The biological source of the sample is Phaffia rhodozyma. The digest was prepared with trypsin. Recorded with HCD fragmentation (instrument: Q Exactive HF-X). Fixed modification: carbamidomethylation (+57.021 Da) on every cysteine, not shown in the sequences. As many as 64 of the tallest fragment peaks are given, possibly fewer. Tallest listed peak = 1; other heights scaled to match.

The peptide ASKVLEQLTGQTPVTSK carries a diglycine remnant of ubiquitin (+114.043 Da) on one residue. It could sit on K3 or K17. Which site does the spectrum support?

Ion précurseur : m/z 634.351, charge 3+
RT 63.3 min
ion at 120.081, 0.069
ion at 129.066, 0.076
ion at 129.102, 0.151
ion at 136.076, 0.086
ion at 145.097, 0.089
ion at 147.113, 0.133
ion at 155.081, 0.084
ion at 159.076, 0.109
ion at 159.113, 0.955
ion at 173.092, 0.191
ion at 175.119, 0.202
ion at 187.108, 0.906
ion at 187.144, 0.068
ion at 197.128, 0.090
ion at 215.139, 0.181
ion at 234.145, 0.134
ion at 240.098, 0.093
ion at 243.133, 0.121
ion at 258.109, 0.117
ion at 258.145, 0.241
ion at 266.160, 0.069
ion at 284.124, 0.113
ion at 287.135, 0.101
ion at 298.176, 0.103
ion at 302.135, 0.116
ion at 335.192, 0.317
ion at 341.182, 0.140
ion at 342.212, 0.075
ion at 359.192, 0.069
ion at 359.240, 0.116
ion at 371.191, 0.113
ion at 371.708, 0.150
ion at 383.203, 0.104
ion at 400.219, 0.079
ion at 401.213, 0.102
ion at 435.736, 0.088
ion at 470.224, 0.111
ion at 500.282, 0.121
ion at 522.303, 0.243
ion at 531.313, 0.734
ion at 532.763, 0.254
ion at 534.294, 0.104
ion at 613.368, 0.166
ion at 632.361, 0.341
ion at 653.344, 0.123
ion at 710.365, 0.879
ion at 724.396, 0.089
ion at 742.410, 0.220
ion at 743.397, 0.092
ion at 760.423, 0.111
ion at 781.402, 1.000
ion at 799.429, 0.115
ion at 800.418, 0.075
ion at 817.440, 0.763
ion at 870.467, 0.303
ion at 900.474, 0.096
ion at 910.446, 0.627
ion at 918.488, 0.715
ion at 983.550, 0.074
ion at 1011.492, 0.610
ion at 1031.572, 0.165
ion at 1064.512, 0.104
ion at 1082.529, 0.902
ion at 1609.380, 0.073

The residue carrying it is K3: ASK(+114.04)VLEQLTGQTPVTSK. A fit to y5 at 531.313, y8 at 817.440 and y9 at 918.488 is obtained with K3 and not with K17.

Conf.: 0.99
Peak assignments:
- 147.113: y1
- 234.145: y2
- 335.192: y3
- 531.313: y5
- 266.160: y5^2+
- 632.361: y6
- 760.423: y7
- 817.440: y8
- 918.488: y9
- 1031.572: y10
- 159.076: b2
- 401.213: b3
- 500.282: b4
- 613.368: b5
- 742.410: b6
- 371.708: b6^2+
- 870.467: b7
- 435.736: b7^2+
- 983.550: b8
- 129.102: y1-18
- 743.397: y7-17
- 799.429: y8-18
- 800.418: y8-17
- 400.219: y8-18^2+
- 900.474: y9-18
- 383.203: b3-18
- 724.396: b6-18
- 534.294: b9-17^2+
- 287.135: TGQ internal
- 298.176: TPV internal
- 371.191: LEQ internal